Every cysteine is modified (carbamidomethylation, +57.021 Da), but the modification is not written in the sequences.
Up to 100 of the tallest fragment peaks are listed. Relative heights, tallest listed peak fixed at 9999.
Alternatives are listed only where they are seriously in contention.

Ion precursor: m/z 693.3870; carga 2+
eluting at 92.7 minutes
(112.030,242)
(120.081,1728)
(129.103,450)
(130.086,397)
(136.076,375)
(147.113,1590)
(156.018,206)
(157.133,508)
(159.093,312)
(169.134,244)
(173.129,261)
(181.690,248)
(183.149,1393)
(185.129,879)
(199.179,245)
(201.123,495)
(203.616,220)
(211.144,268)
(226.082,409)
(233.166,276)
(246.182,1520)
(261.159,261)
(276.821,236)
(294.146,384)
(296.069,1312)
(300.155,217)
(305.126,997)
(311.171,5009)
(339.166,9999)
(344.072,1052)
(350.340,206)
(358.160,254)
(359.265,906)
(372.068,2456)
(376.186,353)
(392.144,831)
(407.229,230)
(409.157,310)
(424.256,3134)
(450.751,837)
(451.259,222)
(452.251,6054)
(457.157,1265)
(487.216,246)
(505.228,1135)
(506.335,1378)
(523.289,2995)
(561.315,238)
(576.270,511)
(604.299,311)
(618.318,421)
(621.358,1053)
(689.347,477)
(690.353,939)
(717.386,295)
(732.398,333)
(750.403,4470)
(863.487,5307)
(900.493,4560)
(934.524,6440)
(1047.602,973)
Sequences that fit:
#1 [Gln->pyro-Glu]-QNLLAIEDFLVK (prob. 99%)
Molecular formula: C65H104N14O19
Monoisotopic mass: 1384.7602 Da
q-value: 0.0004
Observed mass: 1384.759 Da
Order not shown by the fragments: Q1-N2
What each peak is: b3 (339.166) | y8 (934.524) | b4 (452.251) | y7 (863.487) | a3 (311.171) | y6 (750.403) | a4 (424.256) | b5 (523.289) | Imm-F (120.081) | y1 (147.113) | y2 (246.182) | y4 (506.335) | internal-IEDF (505.228) | y5 (621.358) | y9 (1047.602) | y3 (359.265) | internal-LA (185.129) | internal-EDF (392.144) | internal-LA-CO (157.133) | y1-H2O (129.103) | b2 (226.082) | y1-NH3 (130.086) | internal-DFL (376.186) | y6-H2O (732.398) | internal-FL-CO (233.166) | internal-FL (261.159) | internal-IED (358.160)

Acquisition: The sample comes from Psylliodes chrysocephalus. Recorded for this sample: material: whole body, adult females (pool of 4). enzyme=trypsin. These are HCD spectra acquired on Q Exactive.